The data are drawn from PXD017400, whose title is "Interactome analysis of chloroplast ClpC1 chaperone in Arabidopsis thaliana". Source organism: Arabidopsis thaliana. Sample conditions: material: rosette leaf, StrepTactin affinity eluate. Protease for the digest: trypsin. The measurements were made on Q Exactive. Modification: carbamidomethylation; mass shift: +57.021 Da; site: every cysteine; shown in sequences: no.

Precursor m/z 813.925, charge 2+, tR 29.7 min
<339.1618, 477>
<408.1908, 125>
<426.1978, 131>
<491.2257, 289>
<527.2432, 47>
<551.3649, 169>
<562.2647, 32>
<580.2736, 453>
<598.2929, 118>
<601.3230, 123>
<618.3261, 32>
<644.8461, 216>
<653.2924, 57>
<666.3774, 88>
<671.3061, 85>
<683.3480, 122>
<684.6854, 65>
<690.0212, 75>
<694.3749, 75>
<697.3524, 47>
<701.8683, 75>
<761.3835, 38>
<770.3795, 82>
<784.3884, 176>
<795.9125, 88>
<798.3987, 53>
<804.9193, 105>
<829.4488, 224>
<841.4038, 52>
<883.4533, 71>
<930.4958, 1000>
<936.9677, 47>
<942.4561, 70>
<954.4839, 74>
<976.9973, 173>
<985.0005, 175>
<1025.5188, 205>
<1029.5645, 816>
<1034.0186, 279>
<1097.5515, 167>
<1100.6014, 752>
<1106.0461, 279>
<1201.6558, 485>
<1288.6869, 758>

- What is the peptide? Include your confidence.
  [Gln->pyro-Glu]-QQVSTAVTYDKYLK
Posterior probability: 99%

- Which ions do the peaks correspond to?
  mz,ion
551.36,y4
666.38,y5
829.45,y6
930.50,y7
1029.56,y8
1100.60,y9
1201.66,y10
601.32,y10(2+)
1288.69,y11
644.85,y11(2+)
694.37,y12(2+)
339.16,b3
426.20,b4
527.24,b5
598.29,b6
697.35,b7
798.40,b8
408.19,b4-H2O
580.27,b6-H2O
804.92,precursor-H2O(2+)

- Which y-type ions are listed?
  y4, y5, y6, y7, y8, y9, y10, y11 and y12.